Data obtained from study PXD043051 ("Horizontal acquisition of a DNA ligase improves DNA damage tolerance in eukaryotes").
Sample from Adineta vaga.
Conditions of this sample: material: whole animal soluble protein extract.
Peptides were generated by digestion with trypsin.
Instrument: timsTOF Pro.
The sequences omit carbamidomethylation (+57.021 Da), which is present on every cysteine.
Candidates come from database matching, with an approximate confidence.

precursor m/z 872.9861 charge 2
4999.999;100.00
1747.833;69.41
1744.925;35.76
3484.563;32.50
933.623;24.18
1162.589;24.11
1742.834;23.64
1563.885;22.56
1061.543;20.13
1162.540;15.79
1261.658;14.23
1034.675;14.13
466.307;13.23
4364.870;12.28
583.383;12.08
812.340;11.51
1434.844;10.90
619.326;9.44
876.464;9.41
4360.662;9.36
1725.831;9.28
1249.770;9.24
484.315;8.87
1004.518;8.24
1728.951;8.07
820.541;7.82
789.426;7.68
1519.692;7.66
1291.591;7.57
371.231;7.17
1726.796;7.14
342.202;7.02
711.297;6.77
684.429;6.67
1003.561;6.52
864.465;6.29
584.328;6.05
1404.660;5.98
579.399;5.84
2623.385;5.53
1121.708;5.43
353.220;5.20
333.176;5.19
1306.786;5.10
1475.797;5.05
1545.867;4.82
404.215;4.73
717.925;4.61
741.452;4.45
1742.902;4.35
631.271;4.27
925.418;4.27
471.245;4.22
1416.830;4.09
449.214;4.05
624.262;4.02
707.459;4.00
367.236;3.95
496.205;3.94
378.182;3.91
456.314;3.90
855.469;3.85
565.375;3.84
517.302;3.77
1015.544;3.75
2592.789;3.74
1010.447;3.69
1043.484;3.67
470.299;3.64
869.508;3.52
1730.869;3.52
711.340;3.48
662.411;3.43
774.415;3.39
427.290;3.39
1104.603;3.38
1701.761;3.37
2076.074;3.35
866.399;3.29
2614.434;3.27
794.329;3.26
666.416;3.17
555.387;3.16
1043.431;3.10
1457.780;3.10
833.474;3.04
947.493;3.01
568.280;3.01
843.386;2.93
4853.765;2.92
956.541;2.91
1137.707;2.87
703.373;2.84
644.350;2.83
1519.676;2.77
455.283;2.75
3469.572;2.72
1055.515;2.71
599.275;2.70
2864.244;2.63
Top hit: GLVTLVTGGASGLGLACAK [0.99]
Mods: only the fixed ones
Chemical formula: C75H133N21O24S
Theoretical neutral mass: 1743.9553 Da
Mass error: +1.3 ppm
Share of listed intensity explained: 23%
Backbone bonds with an ion: 12 of 18
From protein: Uncharacterized protein (EDS130_LOCUS10809, A0A814AYP4)
Position in protein: 3-21
Observed mass: 1743.958 Da
Order taken from the database: G1-V3, G12-L13, G14-L15, C17-K19
Interpreted peaks: b4-H2O = 353.22, b4 = 371.23, y3 = 378.18, int. LVTL = 427.29, y4 = 449.21, b5-H2O = 466.31, b5 = 484.32, a6 = 555.39, b6-H2O = 565.38, b6 = 583.38, y6 = 619.33, b7-H2O = 666.42, b7 = 684.43, b8 = 741.45, y8 = 789.43, p-NH3^2 = 864.47, b10 = 869.51, y9 = 876.46, y10 = 947.49, b11 = 956.54, y11 = 1004.52, y12 = 1061.54, y13 = 1162.59, y14 = 1261.66, y16-H2O = 1457.78, y16 = 1475.80